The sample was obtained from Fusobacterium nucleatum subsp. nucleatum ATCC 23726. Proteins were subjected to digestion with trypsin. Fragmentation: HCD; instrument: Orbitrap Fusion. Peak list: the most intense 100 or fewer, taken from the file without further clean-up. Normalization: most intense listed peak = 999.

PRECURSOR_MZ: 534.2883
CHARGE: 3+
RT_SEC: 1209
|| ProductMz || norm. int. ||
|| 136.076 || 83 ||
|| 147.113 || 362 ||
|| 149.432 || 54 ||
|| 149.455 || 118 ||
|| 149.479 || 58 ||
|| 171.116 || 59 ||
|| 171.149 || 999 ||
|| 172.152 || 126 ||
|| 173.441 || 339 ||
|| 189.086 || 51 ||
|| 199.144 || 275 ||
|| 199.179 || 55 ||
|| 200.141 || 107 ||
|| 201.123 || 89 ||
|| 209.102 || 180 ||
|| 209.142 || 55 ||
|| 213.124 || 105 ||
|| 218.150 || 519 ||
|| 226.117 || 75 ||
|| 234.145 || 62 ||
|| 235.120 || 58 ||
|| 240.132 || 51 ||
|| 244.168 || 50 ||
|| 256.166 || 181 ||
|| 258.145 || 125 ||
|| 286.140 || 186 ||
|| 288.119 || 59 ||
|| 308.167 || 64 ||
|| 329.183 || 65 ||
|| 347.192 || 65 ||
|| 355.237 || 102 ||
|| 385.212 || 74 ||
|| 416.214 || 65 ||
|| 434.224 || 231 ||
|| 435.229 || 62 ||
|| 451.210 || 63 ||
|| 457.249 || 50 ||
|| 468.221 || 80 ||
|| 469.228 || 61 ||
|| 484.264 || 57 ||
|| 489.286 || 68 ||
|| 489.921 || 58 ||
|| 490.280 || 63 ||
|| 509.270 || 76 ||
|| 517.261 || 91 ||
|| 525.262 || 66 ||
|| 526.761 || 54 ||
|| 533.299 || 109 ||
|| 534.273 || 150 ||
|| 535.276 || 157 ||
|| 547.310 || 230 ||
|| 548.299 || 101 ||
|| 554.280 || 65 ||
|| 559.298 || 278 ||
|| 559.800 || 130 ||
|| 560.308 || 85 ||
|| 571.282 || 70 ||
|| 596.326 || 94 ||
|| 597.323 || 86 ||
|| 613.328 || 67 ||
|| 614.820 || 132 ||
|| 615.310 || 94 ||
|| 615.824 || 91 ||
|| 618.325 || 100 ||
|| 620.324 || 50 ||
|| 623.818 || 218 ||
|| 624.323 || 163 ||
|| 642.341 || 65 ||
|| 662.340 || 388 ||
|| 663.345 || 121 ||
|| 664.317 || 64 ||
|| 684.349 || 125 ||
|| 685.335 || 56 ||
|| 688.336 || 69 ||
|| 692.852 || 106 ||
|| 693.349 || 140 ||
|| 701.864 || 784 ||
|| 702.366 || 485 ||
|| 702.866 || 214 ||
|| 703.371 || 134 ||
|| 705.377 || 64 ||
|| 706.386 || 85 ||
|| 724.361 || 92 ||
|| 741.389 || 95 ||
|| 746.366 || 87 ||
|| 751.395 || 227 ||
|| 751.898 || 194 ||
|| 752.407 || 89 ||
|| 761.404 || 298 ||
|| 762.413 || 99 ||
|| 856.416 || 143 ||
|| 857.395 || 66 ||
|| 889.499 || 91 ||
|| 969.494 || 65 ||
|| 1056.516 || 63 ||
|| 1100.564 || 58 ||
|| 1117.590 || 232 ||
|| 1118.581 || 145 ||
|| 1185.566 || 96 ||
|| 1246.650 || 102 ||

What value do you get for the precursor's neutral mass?
Mass (neutral) 1599.843 Da, computed as (m/z − 1.00728) × 3.

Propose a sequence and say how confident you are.
VVK(+27.99)EGGNKVDISEAK (good, 90%)

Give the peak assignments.
147.11 -> y1, 171.15 -> a2, 172.15 -> a2 isotope, 199.14 -> b2, 200.14 -> y2-H2O, 201.12 -> y2-NH3, 209.10 -> y4-NH3²⁺, 218.15 -> y2, 256.17 -> internal VK(+27.99), 258.15 -> internal K(+27.99)E-CO, 286.14 -> internal K(+27.99)E, 288.12 -> internal SEA, 329.18 -> y3-H2O, 347.19 -> y3, 355.24 -> b3, 416.21 -> y4-H2O, 434.22 -> y4, 435.23 -> y4 isotope, 547.31 -> y5, 559.30 -> y11²⁺, 559.80 -> y11²⁺ isotope, 614.82 -> y12-H2O²⁺, 615.31 -> y12-NH3²⁺, 623.82 -> y12²⁺, 624.32 -> y12²⁺ isotope, 662.34 -> y6, 663.35 -> y6 isotope, 692.85 -> y13-H2O²⁺, 693.35 -> y13-NH3²⁺, 701.86 -> y13²⁺, 702.37 -> y13²⁺ isotope, 702.87 -> y13²⁺ 2nd isotope, 703.37 -> y13²⁺ 3rd isotope, 751.40 -> y14²⁺, 751.90 -> y14²⁺ isotope, 761.40 -> y7, 762.41 -> y7 isotope, 889.50 -> y8, 1100.56 -> y11-NH3, 1117.59 -> y11

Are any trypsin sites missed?
1 left uncut: after K8.

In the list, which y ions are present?
y1, y2, y3, y4, y5, y6, y7, y8, y11, y12, y13 and y14.

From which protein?
Electron transfer flavoprotein FAD-binding domain protein (etfA, D5RDU7), residues 256 to 270.